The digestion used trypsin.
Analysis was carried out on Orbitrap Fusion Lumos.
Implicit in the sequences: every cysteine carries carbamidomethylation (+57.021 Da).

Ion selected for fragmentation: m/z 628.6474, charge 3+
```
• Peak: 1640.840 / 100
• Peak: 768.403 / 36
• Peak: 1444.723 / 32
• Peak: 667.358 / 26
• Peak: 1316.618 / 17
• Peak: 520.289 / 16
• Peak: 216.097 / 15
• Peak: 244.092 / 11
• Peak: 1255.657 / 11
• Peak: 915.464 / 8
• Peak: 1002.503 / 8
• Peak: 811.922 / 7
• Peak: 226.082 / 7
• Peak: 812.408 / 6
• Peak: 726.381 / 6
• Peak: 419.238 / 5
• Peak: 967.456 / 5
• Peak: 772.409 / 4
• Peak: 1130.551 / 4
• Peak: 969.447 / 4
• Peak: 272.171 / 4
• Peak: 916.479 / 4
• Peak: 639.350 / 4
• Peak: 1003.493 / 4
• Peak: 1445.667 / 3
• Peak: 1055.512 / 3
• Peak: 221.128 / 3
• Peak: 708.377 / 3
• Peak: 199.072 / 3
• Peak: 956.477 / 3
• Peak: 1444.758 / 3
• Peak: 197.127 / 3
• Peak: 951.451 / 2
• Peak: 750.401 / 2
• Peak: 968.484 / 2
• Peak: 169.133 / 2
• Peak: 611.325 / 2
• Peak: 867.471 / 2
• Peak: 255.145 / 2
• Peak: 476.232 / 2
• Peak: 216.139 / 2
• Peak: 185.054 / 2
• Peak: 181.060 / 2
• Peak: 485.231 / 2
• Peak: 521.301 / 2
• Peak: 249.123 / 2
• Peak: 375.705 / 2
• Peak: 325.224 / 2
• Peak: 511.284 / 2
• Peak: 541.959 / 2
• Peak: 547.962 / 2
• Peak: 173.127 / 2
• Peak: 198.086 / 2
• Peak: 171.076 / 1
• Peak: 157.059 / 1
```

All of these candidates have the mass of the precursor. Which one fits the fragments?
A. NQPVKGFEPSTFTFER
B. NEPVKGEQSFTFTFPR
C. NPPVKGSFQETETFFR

B fits best.

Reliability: 99%
Annotation:
169.133 → int PV-CO
197.127 → int PV
216.097 → a2
221.128 → int FT-CO
226.082 → b2-H2O
244.092 → b2
249.123 → int FT
255.145 → y2-NH3
272.171 → y2
325.224 → int PVK
375.705 → y6-H2O²⁺
419.238 → y3
476.232 → b9-H2O²⁺
485.231 → b9²⁺
511.284 → int PVKGE
520.289 → y4
667.358 → y5
750.401 → y6-H2O
768.403 → y6
772.409 → y13²⁺
811.922 → y14-H2O²⁺
812.408 → y14-NH3²⁺
915.464 → y7
951.451 → b9-H2O
969.447 → b9
1002.503 → y8
1130.551 → y9
1316.618 → y11
1444.723 → y12
1640.840 → y14